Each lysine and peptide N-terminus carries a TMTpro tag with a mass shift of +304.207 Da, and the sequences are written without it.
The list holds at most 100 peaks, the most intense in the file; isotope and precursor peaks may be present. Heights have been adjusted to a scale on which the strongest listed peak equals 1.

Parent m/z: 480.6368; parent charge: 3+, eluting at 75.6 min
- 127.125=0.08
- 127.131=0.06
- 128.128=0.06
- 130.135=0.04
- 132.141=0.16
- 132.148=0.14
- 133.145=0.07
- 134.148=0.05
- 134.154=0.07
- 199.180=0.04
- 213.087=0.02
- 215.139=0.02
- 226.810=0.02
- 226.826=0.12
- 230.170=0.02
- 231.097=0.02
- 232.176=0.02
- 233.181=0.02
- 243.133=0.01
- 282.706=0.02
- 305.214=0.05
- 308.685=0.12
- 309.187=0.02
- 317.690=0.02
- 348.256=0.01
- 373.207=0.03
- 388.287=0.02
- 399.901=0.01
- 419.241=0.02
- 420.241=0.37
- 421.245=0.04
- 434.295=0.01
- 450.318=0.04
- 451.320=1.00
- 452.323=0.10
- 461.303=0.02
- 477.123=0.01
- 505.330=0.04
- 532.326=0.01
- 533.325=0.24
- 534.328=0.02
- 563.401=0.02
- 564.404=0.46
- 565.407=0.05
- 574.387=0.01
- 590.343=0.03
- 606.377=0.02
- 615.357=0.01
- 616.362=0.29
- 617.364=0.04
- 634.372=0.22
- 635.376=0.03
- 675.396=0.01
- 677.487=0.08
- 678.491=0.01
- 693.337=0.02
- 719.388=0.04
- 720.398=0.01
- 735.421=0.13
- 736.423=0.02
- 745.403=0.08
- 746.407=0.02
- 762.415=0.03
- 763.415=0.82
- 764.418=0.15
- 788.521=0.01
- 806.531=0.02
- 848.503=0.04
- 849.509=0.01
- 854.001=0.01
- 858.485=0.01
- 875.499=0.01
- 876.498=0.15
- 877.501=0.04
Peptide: DITELIK
Probability correct: 0.98
Elemental formula: C53[13C]14H116N10[15N]4O19
Calculated monoisotopic mass: 1438.8892 Da
Precursor mass error: -0.5 ppm
Explained intensity: 87%
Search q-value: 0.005
Species: Bdellovibrio bacteriovorus
Measured neutral mass: 1438.889 Da
Peak labels: 127.125 tag reporter; 127.131 tag reporter; 128.128 tag reporter; 130.135 tag reporter; 132.141 tag reporter; 132.148 tag reporter; 133.145 tag reporter; 134.148 tag reporter; 134.154 tag reporter; 213.087 internal TE-18; 215.139 internal IT; 231.097 internal TE; 243.133 internal EL; 282.706 y2(2+); 305.214 intact tag; 420.241 b1; 421.245 b1 isotope; 434.295 y1-17; 451.320 y1; 452.323 y1 isotope; 505.330 a2; 533.325 b2; 534.328 b2 isotope; 564.404 y2; 565.407 y2 isotope; 606.377 a3; 616.362 b3-18; 617.364 b3-18 isotope; 634.372 b3; 635.376 b3 isotope; 677.487 y3; 678.491 y3 isotope; 735.421 a4; 736.423 a4 isotope; 745.403 b4-18; 746.407 b4-18 isotope; 763.415 b4; 764.418 b4 isotope; 788.521 y4-18; 806.531 y4; 848.503 a5; 849.509 a5 isotope; 858.485 b5-18; 876.498 b5; 877.501 b5 isotope

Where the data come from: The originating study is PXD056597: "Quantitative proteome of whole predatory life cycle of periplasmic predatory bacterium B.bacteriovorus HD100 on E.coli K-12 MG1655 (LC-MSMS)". This one is from Bdellovibrio bacteriovorus HD100. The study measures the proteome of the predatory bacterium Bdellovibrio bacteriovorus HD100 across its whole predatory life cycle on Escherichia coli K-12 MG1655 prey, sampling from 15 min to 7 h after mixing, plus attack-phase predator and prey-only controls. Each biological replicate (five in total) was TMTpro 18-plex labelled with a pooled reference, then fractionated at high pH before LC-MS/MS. The sample: strain: HD100 and K-12 MG1655; material: cell pellet; genotype: wild type; medium: Ca/HEPES buffer. Proteins were proteolysed with trypsin. Instrument for these spectra: Orbitrap Fusion Lumos.